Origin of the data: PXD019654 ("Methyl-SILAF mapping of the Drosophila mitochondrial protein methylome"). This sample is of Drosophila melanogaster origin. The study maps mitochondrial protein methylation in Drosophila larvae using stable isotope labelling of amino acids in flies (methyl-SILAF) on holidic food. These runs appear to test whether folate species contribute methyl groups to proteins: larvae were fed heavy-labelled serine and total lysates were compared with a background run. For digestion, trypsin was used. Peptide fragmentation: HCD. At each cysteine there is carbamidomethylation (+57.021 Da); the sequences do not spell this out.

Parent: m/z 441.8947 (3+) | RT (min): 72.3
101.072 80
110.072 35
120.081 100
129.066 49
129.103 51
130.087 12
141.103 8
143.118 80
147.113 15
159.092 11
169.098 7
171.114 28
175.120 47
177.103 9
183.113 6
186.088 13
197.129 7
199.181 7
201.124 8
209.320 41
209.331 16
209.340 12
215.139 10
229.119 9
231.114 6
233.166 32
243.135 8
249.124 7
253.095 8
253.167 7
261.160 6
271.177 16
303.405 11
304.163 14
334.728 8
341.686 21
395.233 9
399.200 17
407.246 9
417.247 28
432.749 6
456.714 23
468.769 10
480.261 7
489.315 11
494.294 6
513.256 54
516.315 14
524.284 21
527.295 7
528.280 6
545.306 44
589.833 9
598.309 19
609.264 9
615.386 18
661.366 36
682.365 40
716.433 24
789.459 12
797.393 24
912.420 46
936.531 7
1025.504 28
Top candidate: GAGILDDHQIER
Probability: 0.99
Calculated mass: 1322.6579 Da
Precursor mass error: +3.3 ppm
Matched intensity: 55%
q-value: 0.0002
Precursor neutral mass: 1322.662 Da
Stretches of unproven order: G1-A2
Annotated peaks: 101.072 is a2; 110.072 is H immonium; 129.066 is b2; 143.118 is int GI-28; 171.114 is int GI; 175.120 is y1; 186.088 is b3; 201.124 is int LD-28; 215.139 is int IE-28; 229.119 is int LD; 243.135 is int IE; 253.095 is int DH; 304.163 is y2; 341.686 is y5(2+); 399.200 is y6(2+); 417.247 is y3; 456.714 is y7(2+); 513.256 is y8(2+); 527.295 is y4-18; 528.280 is y4-17; 545.306 is y4; 598.309 is y10(2+); 682.365 is y5; 797.393 is y6; 912.420 is y7; 1025.504 is y8